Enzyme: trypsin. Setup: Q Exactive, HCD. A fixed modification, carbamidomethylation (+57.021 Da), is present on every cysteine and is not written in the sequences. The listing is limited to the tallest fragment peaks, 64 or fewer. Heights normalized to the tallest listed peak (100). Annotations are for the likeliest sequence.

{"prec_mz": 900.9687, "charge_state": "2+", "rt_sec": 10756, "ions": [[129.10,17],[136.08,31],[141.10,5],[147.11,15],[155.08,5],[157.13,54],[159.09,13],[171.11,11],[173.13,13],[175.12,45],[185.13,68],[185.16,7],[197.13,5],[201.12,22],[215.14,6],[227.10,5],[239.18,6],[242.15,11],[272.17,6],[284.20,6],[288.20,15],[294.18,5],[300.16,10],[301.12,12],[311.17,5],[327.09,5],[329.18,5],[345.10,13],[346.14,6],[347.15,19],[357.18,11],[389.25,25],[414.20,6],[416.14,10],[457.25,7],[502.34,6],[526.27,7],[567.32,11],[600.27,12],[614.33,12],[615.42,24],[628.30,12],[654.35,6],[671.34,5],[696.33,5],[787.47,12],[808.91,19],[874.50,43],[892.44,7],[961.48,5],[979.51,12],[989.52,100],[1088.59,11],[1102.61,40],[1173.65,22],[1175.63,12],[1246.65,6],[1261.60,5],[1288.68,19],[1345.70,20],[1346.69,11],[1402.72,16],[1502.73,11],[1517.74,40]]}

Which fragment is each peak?
y1: 175.12
y2: 288.20
y3: 389.25
y4: 502.34
y5: 615.42
y7: 787.47
y8: 874.50
y9: 989.52
y10: 1088.59
y16^2: 808.91
b2: 185.13
a2: 157.13
internal AV: 171.11
internal LT-18: 197.13
internal LT: 215.14
internal GGDA: 301.12
internal DGGD: 345.10

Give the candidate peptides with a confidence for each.
ALIDGGDAVDSGDLLTIR
Conf.: 0.99

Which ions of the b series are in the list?
b2.

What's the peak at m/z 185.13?
The signal at m/z 185.13 is annotated b2: the first 2 residues (AL), charge 1+.

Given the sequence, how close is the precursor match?
With a calculated m/z of 900.9705, the error comes to -2.0 ppm.